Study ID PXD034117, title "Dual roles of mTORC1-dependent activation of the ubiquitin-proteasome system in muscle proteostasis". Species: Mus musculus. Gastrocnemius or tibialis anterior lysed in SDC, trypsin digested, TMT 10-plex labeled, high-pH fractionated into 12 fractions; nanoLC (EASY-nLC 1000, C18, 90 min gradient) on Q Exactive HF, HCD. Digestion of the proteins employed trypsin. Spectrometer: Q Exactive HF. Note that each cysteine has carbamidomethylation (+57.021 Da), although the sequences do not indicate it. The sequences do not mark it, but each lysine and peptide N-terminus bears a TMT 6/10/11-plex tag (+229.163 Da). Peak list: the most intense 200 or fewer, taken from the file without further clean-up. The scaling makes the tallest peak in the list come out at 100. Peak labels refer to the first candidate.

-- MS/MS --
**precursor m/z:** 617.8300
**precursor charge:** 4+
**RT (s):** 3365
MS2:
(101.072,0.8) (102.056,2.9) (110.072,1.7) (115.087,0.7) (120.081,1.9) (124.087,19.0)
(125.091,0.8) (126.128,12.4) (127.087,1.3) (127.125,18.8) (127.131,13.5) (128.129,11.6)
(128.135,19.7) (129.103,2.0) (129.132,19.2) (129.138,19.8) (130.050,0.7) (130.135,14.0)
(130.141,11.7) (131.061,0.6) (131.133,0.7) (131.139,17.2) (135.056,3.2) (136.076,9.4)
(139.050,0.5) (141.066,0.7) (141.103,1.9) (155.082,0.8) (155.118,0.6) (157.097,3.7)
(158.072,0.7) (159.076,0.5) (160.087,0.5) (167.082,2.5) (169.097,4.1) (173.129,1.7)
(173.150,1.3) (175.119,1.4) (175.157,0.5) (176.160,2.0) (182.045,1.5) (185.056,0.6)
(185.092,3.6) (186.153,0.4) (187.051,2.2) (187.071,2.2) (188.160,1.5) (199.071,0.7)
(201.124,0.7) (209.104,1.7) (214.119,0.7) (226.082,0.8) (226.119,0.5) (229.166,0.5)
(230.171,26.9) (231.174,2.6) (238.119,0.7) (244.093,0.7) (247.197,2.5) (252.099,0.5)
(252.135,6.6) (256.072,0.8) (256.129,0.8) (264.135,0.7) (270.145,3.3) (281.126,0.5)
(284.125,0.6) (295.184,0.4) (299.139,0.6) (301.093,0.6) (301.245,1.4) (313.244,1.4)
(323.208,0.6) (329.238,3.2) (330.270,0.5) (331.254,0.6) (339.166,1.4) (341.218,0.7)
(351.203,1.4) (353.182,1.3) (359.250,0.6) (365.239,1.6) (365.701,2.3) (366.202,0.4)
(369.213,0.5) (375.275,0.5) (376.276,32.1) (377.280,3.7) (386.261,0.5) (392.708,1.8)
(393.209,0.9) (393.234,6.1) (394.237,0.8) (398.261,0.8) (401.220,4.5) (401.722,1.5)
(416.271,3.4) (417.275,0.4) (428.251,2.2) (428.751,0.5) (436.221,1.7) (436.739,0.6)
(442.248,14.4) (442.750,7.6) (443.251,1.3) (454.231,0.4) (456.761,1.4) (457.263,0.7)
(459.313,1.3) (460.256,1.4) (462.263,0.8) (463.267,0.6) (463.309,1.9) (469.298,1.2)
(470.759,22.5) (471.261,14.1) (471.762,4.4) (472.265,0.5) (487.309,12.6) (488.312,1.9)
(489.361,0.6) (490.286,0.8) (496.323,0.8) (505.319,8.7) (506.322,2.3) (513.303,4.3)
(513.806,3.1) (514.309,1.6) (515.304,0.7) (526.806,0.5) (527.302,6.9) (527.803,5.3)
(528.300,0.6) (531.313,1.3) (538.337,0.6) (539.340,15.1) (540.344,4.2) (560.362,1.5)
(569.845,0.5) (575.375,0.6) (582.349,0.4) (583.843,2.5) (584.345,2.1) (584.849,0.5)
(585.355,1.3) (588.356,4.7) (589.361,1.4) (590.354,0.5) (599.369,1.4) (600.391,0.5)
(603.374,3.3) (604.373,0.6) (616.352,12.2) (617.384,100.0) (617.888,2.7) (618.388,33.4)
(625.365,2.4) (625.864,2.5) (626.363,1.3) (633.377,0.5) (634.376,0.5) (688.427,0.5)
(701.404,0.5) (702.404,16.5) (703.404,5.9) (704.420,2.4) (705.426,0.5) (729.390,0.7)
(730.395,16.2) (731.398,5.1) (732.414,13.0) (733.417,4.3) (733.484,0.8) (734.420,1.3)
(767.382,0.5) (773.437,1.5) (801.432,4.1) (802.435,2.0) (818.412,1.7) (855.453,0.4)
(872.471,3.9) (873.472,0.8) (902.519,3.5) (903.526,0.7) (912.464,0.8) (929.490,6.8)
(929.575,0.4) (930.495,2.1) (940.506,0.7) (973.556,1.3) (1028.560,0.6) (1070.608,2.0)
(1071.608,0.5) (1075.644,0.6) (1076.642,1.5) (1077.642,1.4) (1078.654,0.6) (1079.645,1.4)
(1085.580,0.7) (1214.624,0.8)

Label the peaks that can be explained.
y1 376.276
y2 539.340
y3 702.404
y5 902.519
y6 973.556
y7 1070.608
b1 329.238
b2 416.271
b3 487.309
b5 730.395
b6 801.432
b7 872.471
b8 929.490
b9 1028.560
b10 1085.580
b11 1214.624
y1-NH3 359.250
y7-H2O²⁺ 526.806
b2-H2O 398.261
b3-H2O 469.298
b8-NH3 912.464
a1 301.245
a3 459.313
a6 773.437
internal GVG 214.119
internal SPA-H2O 238.119
internal PAT-H2O 252.135
internal SPA 256.129
internal PAT 270.145
internal GEP 284.125
internal PSPA 353.182
internal PATV 369.213
internal PSPAT 454.231
imm(E) 102.056
imm(Y) 136.076
tag ion 230.171
reporter ion 126.128
reporter ion 127.125
reporter ion 127.131
reporter ion 128.129
reporter ion 128.135
reporter ion 129.132
reporter ion 129.138
reporter ion 130.135
reporter ion 130.141
reporter ion 131.133
reporter ion 131.139
tag ion 13C 231.174
y1 13C 377.280
b2 13C 417.275
b3 13C 488.312
y2 13C 540.344
y3 13C 703.404
b5 13C 731.398
b6 13C 802.435
b7 13C 873.472
y5 13C 903.526
b8 13C 930.495
y7 13C 1071.608

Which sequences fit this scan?
VSAENAAGVGEPSPATVYYK 0.90

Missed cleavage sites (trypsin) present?
None were missed.